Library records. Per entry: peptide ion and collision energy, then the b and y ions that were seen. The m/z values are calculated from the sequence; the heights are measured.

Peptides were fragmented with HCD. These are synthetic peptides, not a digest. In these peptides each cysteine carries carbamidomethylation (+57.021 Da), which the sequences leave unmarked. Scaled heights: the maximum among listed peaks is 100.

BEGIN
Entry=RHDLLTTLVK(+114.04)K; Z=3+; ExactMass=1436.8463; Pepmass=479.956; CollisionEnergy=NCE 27
#m/z	intensità	assegnazione
147.113	32	y1
205.101	9	b3 2+
261.643	38	b4 2+
301.205	5	y4 2+
318.185	27	b5 2+
351.729	7	y5 2+
368.709	22	b6 2+
389.251	33	y2
409.194	35	b3
419.233	7	b7 2+
488.319	61	y3
522.278	100	b4
601.403	46	y4
635.362	67	b5
702.451	48	y5
736.410	16	b6
803.499	41	y6
837.458	11	b7
950.542	6	b8
1049.610	4	b9
END

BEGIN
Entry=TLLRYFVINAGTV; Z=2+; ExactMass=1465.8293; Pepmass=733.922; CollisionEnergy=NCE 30
#m/z	intensità	assegnazione
118.086	18	y1
215.139	26	b2
219.134	36	y2
276.155	10	y3
328.223	33	b3
447.266	11	b7 2+
461.235	8	y5
560.829	13	b9 2+
596.348	15	b10 2+
794.456	31	b6
893.524	100	b7
1006.608	100	b8
1120.651	57	b9
1191.688	39	b10
1248.710	38	b11
END

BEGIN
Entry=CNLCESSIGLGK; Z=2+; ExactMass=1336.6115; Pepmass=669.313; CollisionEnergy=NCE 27
#m/z	intensità	assegnazione
147.113	15	y1
204.134	46	y2
275.081	100	b2
317.218	13	y3
374.240	50	y4
388.165	63	b3
475.734	6	y9 2+
487.324	12	y5
532.276	8	y10 2+
548.196	8	b4
574.356	15	y6
661.388	28	y7
677.238	4	b5
790.430	53	y8
950.461	94	y9
964.386	2	b8
1021.408	4	b9
1063.545	61	y10
1134.492	3	b10
1177.588	5	y11
END

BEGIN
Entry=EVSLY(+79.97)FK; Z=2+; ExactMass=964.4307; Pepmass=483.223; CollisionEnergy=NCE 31
#m/z	intensità	assegnazione
147.113	13	y1
229.118	8	b2
294.181	28	y2
325.651	3	y4 2+
369.167	5	y5 2+
537.211	100	y3
650.295	28	y4
737.327	97	y5
836.395	2	y6
END

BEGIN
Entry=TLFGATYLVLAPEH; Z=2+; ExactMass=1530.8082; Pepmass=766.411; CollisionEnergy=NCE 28
#m/z	intensità	assegnazione
156.077	21	y1
215.139	61	b2
285.119	5	y2
362.207	9	b3
382.172	100	y3
419.229	5	b4
453.209	64	y4
490.266	7	b5
566.293	39	y5
591.314	4	b6
659.346	10	y12 2+
665.362	33	y6
754.377	4	b7
778.446	31	y7
867.461	5	b8
941.509	26	y8
966.529	4	b9
1042.557	32	y9
1079.614	3	b10
1113.594	10	y10
1150.651	2	b11
1170.615	31	y11
1317.684	30	y12
END

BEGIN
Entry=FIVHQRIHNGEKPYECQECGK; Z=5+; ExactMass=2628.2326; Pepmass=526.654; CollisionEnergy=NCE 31
#m/z	intensità	assegnazione
147.113	30	y1
204.134	49	y2
261.160	49	b2
360.228	1	b3
364.165	100	y3
391.152	13	y6 2+
391.227	4	b6 2+
401.556	4	b10 3+
444.570	5	b11 3+
493.208	82	y4
516.299	18	b8 2+
573.320	7	b9 2+
573.974	13	b14 3+
579.244	4	y14 3+
585.731	21	y9 2+
616.988	21	b15 3+
649.779	8	y10 2+
666.352	31	b11 2+
668.972	6	y16 3+
670.332	39	b16 3+
711.658	56	y17 3+
713.018	8	b17 3+
730.399	17	b12 2+
742.811	8	y12 2+
757.344	35	y18 3+
781.297	32	y6
799.832	5	y13 2+
868.362	4	y14 2+
894.531	6	b7
910.339	11	y7
924.979	6	b15 2+
1073.403	5	y8
1170.455	13	y9
END

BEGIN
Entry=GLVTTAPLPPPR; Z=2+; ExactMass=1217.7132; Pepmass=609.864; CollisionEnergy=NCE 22
#m/z	intensità	assegnazione
171.113	4	b2
270.181	8	b3
338.711	3	y6 2+
369.224	3	y3
371.229	7	b4
374.229	1	y7 2+
466.277	25	y4
472.277	4	b5
475.277	5	y9 2+
524.811	6	y10 2+
543.314	30	b6
579.361	1	y5
676.414	100	y6
747.451	20	y7
753.451	8	b8
848.499	14	y8
850.503	2	b9
949.547	19	y9
1048.615	2	y10
END

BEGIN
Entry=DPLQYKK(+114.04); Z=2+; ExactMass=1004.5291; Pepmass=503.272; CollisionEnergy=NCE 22
#m/z	intensità	assegnazione
213.087	29	b2
261.156	19	y1
326.171	45	b3
340.690	1	y4 2+
389.251	15	y2
397.232	42	y5 2+
445.758	86	y6 2+
454.230	50	b4
552.314	100	y3
617.293	12	b5
680.373	92	y4
745.388	8	b6
793.457	43	y5
END

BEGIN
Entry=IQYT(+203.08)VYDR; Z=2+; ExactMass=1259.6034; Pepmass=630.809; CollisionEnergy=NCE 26
#m/z	intensità	assegnazione
175.119	25	y1
242.150	100	b2
290.146	4	y2
405.213	12	b3
453.209	16	y3
552.278	12	y4
856.405	7	y5
1019.468	39	y6
END

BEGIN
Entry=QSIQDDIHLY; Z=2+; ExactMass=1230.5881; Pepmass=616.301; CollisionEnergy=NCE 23
#m/z	intensità	assegnazione
182.081	10	y1
216.098	24	b2
295.165	17	y2
329.182	29	b3
432.224	42	y3
452.214	40	y7 2+
457.241	5	b4
469.222	17	b8 2+
508.756	25	y8 2+
525.764	36	b9 2+
545.308	33	y4
552.272	3	y9 2+
572.267	6	b5
660.335	39	y5
687.294	11	b6
775.362	100	y6
800.378	3	b7
903.421	60	y7
937.437	6	b8
1016.505	31	y8
1103.537	12	y9
END